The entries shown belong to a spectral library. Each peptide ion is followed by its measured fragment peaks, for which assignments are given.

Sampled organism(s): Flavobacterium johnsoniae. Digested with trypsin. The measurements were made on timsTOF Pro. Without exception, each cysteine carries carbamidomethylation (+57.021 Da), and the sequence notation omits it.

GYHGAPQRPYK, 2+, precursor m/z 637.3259
    m/z 340.139 (4) = b(3)-18
    m/z 342.150 (1)
    m/z 358.150 (12) = b(3)
    m/z 407.227 (4) = y(3)
    m/z 415.174 (4) = b(4)
    m/z 458.213 (3) = a(5)
    m/z 486.209 (11) = b(5)
    m/z 609.316 (1)
    m/z 619.806 (4)
    m/z 628.318 (3) = p-18^2+
    m/z 628.815 (4) = p-17^2+
    m/z 660.345 (1)
    m/z 661.350 (1)
    m/z 771.415 (2) = y(6)-17
    m/z 788.442 (15) = y(6)
    m/z 859.478 (5) = y(7)
    m/z 867.423 (2) = b(8)
    m/z 899.469 (1) = y(8)-17
    m/z 916.499 (19) = y(8)
    m/z 925.473 (2)
    m/z 1036.537 (2) = y(9)-17
    m/z 1053.563 (32) = y(9)
    m/z 1127.536 (2) = b(10)
    m/z 1145.550 (6)
    m/z 1239.612 (4)
    m/z 1273.644 (100) = p
Assignment confidence: secure